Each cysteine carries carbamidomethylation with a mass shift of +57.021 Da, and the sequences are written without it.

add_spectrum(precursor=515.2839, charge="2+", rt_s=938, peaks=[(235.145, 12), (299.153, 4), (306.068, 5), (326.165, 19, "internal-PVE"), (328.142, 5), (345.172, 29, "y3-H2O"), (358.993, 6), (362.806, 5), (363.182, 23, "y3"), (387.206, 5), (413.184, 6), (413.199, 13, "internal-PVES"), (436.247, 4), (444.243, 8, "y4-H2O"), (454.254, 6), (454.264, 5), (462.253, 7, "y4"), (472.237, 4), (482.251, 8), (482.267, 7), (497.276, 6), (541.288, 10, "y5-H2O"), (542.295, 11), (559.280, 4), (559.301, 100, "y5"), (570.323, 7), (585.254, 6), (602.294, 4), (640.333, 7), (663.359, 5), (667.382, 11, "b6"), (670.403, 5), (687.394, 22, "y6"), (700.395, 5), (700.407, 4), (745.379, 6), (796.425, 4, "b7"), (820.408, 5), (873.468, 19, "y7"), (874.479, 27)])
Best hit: GVWKPVESK, probability 0.99
Formula: C48H76N12O13 | Bonds covered: 6 of 8 | Termini: one end was not made by the enzyme | Order not shown by the fragments: G1-V2, S8-K9

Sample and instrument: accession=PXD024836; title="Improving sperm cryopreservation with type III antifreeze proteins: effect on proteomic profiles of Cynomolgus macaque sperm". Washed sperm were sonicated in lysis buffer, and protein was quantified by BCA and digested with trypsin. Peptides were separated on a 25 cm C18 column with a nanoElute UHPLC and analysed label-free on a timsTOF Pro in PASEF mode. The sample: organism: Macaca fascicularis; material: sperm. Enzyme: trypsin. For these measurements the instrument was timsTOF Pro.